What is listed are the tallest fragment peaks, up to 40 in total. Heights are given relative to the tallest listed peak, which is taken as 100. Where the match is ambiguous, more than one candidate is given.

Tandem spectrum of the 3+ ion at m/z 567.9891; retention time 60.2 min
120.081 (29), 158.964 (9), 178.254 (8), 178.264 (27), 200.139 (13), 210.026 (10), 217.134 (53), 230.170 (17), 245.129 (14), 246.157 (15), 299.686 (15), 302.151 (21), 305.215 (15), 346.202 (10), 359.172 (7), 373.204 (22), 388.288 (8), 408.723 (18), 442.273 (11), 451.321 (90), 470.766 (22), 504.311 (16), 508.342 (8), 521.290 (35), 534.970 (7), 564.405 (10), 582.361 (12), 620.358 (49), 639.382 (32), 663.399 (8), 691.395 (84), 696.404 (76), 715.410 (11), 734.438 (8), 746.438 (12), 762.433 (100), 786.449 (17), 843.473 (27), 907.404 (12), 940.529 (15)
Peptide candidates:
1) (tmtpro)-TDVAAPFGGMK(tmtpro) [almost certain]
PTMs: a TMTpro tag on the N-terminus and a TMTpro tag on K11; Calculated monoisotopic mass: 1700.9417 Da; Precursor mass error: +2.2 ppm; Matched intensity: 72%; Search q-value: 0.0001; Protein: Mitochondrial 10-formyltetrahydrofolate dehydrogenase (Aldh1l2, Q8K009); Observed mass: 1700.945 Da; Residues whose order the peaks leave open: T1-D2
Interpreted peaks:
b5+ 762.43
y1+ 451.32
b4+ 691.40
y4+ 696.40
internal-PF-CO 217.13
b3+ 620.36
b2+ 521.29
y3+ 639.38
imm. F 120.08
y5+ 843.47
y6++ 470.77
internal-PFG 302.15
intact tag 305.22
y6+ 940.53
internal-PF 245.13
y2+ 582.36
a4+ 663.40
a5+ 734.44
internal-PFGG 359.17

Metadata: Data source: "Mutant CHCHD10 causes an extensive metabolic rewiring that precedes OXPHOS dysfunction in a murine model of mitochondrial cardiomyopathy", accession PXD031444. The sample analysed here came from Mus musculus. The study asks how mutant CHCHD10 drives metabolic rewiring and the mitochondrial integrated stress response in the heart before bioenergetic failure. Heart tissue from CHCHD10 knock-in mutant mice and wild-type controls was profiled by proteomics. Conditions of this sample: material: heart. Protease used: trypsin. Acquisition details: instrument Orbitrap Fusion Lumos, fragmentation HCD.